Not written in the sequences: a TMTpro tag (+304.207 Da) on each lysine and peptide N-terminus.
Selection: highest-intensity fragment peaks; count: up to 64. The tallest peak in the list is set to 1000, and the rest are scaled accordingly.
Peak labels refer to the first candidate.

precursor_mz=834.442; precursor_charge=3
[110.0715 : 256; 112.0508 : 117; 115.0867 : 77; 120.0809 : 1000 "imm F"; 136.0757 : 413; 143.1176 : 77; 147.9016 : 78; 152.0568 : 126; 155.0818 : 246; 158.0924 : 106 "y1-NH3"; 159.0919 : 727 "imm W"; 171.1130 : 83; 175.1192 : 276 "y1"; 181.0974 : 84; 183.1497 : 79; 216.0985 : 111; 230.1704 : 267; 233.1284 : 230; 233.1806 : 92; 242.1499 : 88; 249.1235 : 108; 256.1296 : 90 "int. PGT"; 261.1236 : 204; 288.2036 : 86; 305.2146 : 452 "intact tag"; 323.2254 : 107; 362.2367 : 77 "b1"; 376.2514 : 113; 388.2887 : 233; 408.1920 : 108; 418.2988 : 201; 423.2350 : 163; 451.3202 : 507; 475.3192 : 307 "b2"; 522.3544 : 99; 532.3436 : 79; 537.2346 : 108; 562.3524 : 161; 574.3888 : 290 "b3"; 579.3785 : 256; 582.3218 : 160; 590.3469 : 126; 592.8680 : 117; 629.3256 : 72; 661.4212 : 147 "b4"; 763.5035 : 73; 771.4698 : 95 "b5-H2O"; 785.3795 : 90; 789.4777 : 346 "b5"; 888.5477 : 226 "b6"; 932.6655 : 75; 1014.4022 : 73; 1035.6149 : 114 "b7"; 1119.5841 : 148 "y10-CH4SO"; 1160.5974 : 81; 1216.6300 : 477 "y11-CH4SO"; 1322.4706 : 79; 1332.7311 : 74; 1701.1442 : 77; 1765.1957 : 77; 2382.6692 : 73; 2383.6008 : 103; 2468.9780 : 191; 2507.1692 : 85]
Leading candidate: GLVSQVFWPGTFTQEVM[+15.9949]VR [0.90]
Organism: Homo sapiens; Residues whose order the peaks leave open: W8-V18

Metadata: The sample analysed here came from Homo sapiens. Enzyme: trypsin. Note that the data were acquired on Orbitrap Exploris 480 with HCD fragmentation.